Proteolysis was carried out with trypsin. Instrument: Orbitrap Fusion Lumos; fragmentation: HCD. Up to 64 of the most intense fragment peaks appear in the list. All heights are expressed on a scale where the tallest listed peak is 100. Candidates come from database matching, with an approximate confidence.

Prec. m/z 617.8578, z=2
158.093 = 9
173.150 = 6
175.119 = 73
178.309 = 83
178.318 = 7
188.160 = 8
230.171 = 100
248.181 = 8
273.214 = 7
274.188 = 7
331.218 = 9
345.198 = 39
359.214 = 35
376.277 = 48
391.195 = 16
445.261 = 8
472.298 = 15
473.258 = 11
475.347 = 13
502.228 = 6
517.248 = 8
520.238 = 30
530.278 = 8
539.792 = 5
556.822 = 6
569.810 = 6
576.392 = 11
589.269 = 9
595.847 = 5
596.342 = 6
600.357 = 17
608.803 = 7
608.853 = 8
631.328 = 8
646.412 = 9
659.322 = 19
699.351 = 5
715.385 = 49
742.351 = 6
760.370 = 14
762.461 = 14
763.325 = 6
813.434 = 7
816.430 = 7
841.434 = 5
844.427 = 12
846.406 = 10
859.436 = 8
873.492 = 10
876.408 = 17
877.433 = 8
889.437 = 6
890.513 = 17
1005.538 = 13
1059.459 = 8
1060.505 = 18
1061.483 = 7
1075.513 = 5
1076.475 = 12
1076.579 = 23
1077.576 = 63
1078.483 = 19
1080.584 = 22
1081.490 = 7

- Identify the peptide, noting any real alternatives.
  [+229.1629]-DQGETVK[+229.1629] (prob. 0.99)

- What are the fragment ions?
  230.171 is whole tag, 376.277 is y1, 345.198 is b1, 659.322 is b4, 890.513 is y6, 760.370 is b5, 762.461 is y5, 475.347 is y2, 576.392 is y3, 473.258 is b2, 873.492 is y6-NH3, 859.436 is b6, 631.328 is a4, 530.278 is b3, 445.261 is a2, 608.853 is prec-H2O^2, 742.351 is b5-H2O, 841.434 is b6-H2O

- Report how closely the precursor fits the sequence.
  Since the calculated m/z is 617.8558, the error works out to +3.2 ppm.

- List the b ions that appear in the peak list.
  b1, b2, b3, b4, b5 and b6.

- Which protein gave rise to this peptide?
  Ferredoxin--NADP reductase, leaf isozyme 2, chloroplastic (LFNR2, Q8W493), residues 178 to 184 (other genes whose proteins hold it: 2).

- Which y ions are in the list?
  y1, y2, y3, y5 and y6.